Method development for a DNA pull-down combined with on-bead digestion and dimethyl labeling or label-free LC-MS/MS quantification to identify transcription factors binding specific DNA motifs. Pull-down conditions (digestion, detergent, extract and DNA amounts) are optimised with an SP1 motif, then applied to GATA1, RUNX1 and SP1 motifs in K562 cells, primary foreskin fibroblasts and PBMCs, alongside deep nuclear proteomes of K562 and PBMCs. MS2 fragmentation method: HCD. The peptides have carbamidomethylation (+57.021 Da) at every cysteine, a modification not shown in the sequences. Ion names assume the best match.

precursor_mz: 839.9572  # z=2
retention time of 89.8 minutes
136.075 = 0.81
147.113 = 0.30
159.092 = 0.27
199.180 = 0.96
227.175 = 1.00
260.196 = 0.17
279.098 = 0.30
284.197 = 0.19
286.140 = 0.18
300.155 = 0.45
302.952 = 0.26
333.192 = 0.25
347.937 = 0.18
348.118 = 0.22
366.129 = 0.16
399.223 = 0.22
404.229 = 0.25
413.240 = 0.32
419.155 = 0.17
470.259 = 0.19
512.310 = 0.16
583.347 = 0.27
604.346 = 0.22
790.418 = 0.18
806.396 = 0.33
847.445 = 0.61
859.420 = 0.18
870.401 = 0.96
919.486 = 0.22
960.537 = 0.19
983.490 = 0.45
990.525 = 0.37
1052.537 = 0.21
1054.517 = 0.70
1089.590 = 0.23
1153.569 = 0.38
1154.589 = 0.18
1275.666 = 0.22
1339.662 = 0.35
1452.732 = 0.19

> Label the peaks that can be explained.
147.113 y1
260.196 y2
870.401 y7
983.490 y8
1054.517 y9
1339.662 y12
1452.732 y13
227.175 b2
919.486 y8-CH4SO
990.525 y9-CH4SO
1089.590 y10-CH4SO
199.180 a2
284.197 int(LLG)
286.140 int(GEV)
300.155 int(LGE)
399.223 int(LGEV)
413.240 int(LLGE)
136.075 imm. Y

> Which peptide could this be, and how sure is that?
ILLGEVALGNM(+15.99)YELK (99%)

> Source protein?
Poly [ADP-ribose] polymerase 1 (PARP1, P09874), residues 919 to 933.